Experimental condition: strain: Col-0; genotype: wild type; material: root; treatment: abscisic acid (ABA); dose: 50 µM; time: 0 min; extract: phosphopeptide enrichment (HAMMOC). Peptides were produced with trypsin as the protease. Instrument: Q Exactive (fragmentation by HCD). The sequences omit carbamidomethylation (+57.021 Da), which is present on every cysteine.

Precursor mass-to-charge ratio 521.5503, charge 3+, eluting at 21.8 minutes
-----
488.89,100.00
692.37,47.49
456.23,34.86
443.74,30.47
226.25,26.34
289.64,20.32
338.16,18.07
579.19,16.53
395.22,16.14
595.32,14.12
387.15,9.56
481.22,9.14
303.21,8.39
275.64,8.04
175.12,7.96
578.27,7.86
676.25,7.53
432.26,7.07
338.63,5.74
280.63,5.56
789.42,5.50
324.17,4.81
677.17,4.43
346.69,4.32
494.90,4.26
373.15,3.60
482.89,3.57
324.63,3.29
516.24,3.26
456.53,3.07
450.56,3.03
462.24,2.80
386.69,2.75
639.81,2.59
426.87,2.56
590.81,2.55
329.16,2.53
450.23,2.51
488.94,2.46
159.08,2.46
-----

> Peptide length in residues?
The peptide is 12 residues long.

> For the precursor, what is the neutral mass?
Neutral mass = 3 × (m/z − 1.00728) = 1561.629 Da.

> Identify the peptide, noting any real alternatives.
GES[Phospho]RS[Phospho]PPPYEKR - 0.99

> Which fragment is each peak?
488.89 precursor-H3PO4+++
692.37 y5+
443.74 y7++
579.19 b5-H3PO4+
395.22 y6++
595.32 y4+
387.15 b7-H3PO4++
303.21 y2+
175.12 y1+
676.25 b6-H3PO4+
432.26 y3+
338.63 b6-H3PO4++
789.42 y6+
677.17 b5+
346.69 y5++
159.08 a2+

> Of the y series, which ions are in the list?
y1, y2, y3, y4, y5, y6 and y7.